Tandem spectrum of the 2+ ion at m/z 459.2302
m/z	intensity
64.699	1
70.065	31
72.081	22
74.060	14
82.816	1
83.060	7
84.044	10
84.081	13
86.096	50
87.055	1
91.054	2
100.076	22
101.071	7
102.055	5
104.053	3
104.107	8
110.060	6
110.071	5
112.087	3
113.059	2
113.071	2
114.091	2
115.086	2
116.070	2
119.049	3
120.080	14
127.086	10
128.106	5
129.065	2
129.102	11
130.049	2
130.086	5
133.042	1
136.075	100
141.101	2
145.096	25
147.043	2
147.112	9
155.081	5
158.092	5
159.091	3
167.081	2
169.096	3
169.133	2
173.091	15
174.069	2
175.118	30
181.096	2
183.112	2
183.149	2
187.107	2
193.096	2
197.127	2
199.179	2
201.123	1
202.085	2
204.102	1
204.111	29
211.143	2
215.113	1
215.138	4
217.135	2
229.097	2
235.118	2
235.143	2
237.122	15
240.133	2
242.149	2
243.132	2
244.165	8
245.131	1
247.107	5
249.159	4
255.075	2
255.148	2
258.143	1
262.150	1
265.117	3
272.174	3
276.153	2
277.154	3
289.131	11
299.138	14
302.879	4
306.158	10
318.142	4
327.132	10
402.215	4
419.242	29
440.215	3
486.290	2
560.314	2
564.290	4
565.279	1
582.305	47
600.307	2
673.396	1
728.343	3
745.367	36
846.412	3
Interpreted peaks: 175.12 [y_1 +R] | 306.16 [y_2 +M] | 419.24 [y_3 +I] | 582.31 [y_4 +Y] | 745.37 [y_5 +Y] | 846.41 [y_6 +T] | 173.09 [b_2 +AT] | 158.09 [y_1-NH3] | 289.13 [y_2-NH3] | 402.22 [y_3-NH3] | 564.29 [y_4-H2O] | 565.28 [y_4-NH3] | 728.34 [y_5-NH3] | 155.08 [b_2-H2O] | 318.14 [b_3-H2O] | 145.10 [a_2] | 217.14 [int. IM-CO] | 237.12 [int. TY-CO] | 245.13 [int. IM] | 247.11 [int. TY-H2O] | 249.16 [int. YI-CO] | 265.12 [int. TY] | 277.15 [int. YI] | 299.14 [int. YY-CO] | 327.13 [int. YY] | 440.22 [int. YYI] | 74.06 [imm(T)] | 86.10 [imm(L/I)] | 104.05 [imm(M)] | 112.09 [imm(R-NH3)] | 136.08 [imm(Y)]
Plausible peptides: {"ATYYIMR": 0.99}
Molecular formula: C42H64N10O11S | Calculated mass: 916.4477 Da | Error: -2.0 ppm | Share of listed intensity explained: 59% | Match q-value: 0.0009 | Protein: Phosphoglucomutase-like protein 5 (Pgm5, Q8BZF8) | Organism: Mus musculus | Order not fixed by the main ion series: none

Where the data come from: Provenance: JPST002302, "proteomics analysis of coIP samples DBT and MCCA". The sample is from Mus musculus. Conditions of this sample: genotype: wild type; treatment: anti-DBT antibody pull-down. Enzyme: trypsin. Spectra were acquired by HCD fragmentation; the instrument was Q Exactive.